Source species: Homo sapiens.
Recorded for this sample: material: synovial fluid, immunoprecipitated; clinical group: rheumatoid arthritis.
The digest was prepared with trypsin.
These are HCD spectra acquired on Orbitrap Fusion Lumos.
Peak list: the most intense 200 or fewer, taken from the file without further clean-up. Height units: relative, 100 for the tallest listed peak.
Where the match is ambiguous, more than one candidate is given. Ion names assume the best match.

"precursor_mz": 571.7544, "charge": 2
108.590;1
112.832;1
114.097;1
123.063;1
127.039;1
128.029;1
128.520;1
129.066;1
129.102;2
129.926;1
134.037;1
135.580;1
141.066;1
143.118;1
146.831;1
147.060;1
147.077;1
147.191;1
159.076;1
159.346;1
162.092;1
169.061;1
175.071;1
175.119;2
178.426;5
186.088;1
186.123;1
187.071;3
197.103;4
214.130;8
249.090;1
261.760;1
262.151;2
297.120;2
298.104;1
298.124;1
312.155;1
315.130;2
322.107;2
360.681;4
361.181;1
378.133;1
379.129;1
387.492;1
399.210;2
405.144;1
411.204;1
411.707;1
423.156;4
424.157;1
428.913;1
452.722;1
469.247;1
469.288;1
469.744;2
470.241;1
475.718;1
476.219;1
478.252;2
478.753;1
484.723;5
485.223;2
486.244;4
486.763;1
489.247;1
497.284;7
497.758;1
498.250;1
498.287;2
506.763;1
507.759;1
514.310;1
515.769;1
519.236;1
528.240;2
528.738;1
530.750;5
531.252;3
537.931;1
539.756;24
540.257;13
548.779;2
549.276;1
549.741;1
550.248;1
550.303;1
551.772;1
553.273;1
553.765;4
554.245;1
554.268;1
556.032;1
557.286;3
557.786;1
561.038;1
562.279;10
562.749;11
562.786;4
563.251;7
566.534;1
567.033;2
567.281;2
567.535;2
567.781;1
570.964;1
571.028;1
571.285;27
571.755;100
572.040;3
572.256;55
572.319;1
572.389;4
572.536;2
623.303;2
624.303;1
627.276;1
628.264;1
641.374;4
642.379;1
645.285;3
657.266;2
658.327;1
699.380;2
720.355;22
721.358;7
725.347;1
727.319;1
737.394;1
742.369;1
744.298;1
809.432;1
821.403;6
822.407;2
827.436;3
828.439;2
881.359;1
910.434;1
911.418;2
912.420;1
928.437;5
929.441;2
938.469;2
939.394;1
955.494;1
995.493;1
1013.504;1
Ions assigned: y1 (175.119); y2 (262.151); y3 (399.210); y4 (486.244); y5 (623.303); y5(2+) (312.155); y6 (720.355); y6(2+) (360.681); y7 (821.403); y7(2+) (411.204); y8(2+) (484.723); y9(2+) (528.240); b2 (175.071); b3 (322.107); b4 (423.156); b6 (657.266); b7 (744.298); b8 (881.359); y8-CH4SO(2+) (452.722); y8-H2O(2+) (475.718); y9-H2O(2+) (519.236); b4-H2O (405.144); a2 (147.077); precursor-CH4SO(2+) (539.756); precursor-H2O(2+) (562.749); precursor(2+) (571.755); y6(2+) iso1 (361.181); y7(2+) iso1 (411.707); b4 iso1 (424.157); y8-H2O(2+) iso1 (476.219); y8(2+) iso1 (485.223); y9(2+) iso1 (528.738); precursor-CH4SO(2+) iso1 (540.257); precursor-H2O(2+) iso1 (563.251); precursor(2+) iso1 (572.256); y5 iso1 (624.303); y6 iso1 (721.358); y7 iso1 (822.407)
Putative peptide: SSM[Oxidation]TPHSHSR - 0.99
Modified residues: oxidation on M3 | Precursor mass error: +0.7 ppm | Matched intensity: 60% | Cleavages seen: 9 of 9 | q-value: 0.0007 | Protein match: Apolipoprotein(a) (LPA, P08519) | Measured neutral mass: 1141.494 Da | Order not fixed by the main ion series: none